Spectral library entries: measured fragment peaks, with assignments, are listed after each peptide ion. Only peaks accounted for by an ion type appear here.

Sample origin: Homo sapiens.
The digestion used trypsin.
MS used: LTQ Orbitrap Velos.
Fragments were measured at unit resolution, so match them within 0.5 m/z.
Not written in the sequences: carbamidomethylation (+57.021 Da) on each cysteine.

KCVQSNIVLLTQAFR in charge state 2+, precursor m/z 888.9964
521.4:19 (y4)
622.2:80 (y5)
623.3:16 (y5 isotope)
735.4:100 (y6)
736.4:17 (y6 isotope)
813.4:22 (b7-NH3)
830.2:18 (b7)
848.5:70 (y7)
849.5:39 (y7 isotope)
912.3:16 (b8-NH3)
947.5:83 (y8)
948.5:46 (y8 isotope)
1060.5:33 (y9)
1155.5:36 (b10)
1156.6:16 (b10 isotope)
1174.5:16 (y10)
1261.6:49 (y11)
1488.9:28 (y13)
Probability correct: 99%

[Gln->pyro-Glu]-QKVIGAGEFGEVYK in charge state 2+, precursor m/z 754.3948
222.1:10 (b2-H2O)
310.0:6 (y2)
321.2:9 (b3-H2O)
339.2:15 (b3)
424.1:15 (a4)
452.3:21 (b4)
552.2:5 (a6)
580.3:7 (b6)
595.1:4 (y5)
619.2:3 (b7-H2O)
742.2:22 (y6)
743.2:5 (y6 isotope)
745.4:19 (p-H2O^2+)
871.1:6 (y7)
895.5:4 (b9-H2O)
928.3:34 (y8)
929.3:15 (y8 isotope)
999.3:29 (y9)
1000.4:5 (y9 isotope)
1056.3:100 (y10)
1057.4:31 (y10 isotope)
1099.3:11 (b11)
1100.5:3 (b11 isotope)
1169.4:31 (y11)
1170.6:8 (y11 isotope)
1198.3:6 (b12)
1199.5:3 (b12 isotope)
1268.6:5 (y12)
1269.7:3 (y12 isotope)
1361.7:7 (b13)
1362.7:3 (b13 isotope)
Probability correct: 99%